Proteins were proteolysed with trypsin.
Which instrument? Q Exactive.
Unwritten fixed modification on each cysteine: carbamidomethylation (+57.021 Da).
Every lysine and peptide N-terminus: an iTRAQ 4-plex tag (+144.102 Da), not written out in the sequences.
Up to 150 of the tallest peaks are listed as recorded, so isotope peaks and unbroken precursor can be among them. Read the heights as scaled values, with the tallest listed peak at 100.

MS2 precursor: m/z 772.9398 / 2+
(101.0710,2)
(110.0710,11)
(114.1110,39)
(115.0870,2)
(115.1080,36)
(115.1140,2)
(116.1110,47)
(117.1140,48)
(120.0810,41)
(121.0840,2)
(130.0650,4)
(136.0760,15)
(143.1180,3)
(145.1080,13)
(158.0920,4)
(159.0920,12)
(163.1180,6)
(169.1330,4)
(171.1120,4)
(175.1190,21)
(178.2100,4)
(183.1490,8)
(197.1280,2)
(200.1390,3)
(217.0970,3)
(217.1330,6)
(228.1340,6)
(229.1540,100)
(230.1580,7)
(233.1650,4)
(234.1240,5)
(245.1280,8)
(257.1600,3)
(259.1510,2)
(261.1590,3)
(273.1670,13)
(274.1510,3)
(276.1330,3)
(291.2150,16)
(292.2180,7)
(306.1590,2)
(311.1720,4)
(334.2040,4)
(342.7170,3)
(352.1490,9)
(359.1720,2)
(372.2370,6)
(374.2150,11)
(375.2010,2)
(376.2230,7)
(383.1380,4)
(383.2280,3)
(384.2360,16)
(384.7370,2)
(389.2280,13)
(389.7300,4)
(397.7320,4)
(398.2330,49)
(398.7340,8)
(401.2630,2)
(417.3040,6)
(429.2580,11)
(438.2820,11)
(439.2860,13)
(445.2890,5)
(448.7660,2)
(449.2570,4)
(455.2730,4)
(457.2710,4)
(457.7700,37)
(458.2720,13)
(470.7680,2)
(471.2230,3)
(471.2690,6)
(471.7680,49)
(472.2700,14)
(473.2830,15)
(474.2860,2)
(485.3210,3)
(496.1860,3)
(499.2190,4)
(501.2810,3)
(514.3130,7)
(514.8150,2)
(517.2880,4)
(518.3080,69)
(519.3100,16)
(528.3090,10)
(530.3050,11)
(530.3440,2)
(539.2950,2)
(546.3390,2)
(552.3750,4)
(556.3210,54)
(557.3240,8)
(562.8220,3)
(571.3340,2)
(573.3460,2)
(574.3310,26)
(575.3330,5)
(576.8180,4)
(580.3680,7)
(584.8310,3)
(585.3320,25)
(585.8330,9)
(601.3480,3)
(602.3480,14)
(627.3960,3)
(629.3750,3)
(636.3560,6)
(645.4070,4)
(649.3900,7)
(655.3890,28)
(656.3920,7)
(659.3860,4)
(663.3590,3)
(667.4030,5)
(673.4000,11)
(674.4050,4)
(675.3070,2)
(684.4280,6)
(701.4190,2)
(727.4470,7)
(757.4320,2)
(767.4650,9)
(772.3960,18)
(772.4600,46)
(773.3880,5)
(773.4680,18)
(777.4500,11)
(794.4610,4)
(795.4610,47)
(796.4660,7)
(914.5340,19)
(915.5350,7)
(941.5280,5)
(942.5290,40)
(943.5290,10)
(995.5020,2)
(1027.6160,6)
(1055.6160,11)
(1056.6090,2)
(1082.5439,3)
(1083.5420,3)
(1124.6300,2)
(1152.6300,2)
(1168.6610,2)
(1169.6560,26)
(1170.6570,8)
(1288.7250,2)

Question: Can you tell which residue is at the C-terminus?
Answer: L/I, that is, leucine or isoleucine.

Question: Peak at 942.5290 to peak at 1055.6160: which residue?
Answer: Gap of 113.0870 observed, consistent with residue mass 113.0841 for leucine or isoleucine (L/I).

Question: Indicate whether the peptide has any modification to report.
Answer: None to report.

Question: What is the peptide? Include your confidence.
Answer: {"KYSQFINFPI": "99%"}

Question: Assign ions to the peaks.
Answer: Q immonium (101.0710); reporter ion (114.1110); reporter ion (115.1080); reporter ion (115.1140); reporter ion (116.1110); reporter ion (117.1140); F immonium (120.0810); F immonium isotope (121.0840); Y immonium (136.0760); cleaved tag (145.1080); y2 (229.1540); y2 isotope (230.1580); int NFP (359.1720); int FIN (375.2010); y3 (376.2230); b1 (417.3040); b5^2 (471.7680); b5^2 isotope (472.2700); b6^2 (528.3090); a2 (552.3750); b7-NH3^2 (576.8180); b2 (580.3680); b7^2 (585.3320); b7^2 isotope (585.8330); b3-H2O (649.3900); b3 (667.4030); a4 (767.4650); b4-H2O (777.4500); b4 (795.4610); b4 isotope (796.4660); a5 (914.5340); a5 isotope (915.5350); b5 (942.5290); b5 isotope (943.5290); a6 (1027.6160); b6 (1055.6160); b7-NH3 (1152.6300); b7 (1169.6560); b7 isotope (1170.6570)

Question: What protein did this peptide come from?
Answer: Endoplasmin (Hsp90b1, P08113), residues 270 to 279.